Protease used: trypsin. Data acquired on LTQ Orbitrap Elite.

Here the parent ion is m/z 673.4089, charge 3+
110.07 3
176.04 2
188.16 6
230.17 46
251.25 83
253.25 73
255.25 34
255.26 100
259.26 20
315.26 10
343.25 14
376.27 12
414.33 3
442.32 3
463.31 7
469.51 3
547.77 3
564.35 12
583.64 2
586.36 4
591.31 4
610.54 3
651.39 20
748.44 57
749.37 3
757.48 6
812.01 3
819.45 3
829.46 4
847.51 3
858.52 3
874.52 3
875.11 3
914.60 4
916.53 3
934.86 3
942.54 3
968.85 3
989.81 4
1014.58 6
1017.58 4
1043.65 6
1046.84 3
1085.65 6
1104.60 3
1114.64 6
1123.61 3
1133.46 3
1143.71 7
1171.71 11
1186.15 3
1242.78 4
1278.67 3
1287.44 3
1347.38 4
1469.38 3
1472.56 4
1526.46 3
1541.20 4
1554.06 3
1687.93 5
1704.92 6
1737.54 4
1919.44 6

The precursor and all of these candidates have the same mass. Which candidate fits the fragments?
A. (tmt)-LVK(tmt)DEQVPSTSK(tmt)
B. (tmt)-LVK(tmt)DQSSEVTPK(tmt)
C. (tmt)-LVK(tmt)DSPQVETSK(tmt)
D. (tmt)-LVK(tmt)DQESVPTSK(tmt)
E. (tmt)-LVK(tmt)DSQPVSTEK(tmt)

Option A. Matches among the b and y ions: 13 for A, 5 for B, 8 for C, 10 for D and 6 for E.

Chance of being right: 99%
Fragment annotation: cleaved tag 230.17, a1 315.26, b1 343.25, y1 376.27, a2 414.33, b2 442.32, y2 463.31, y3 564.35, b6^2+ 586.36, y4 651.39, y5 748.44, y6 847.51, b4 914.60, b5 1043.65, y8 1104.60, a6 1143.71, b6 1171.71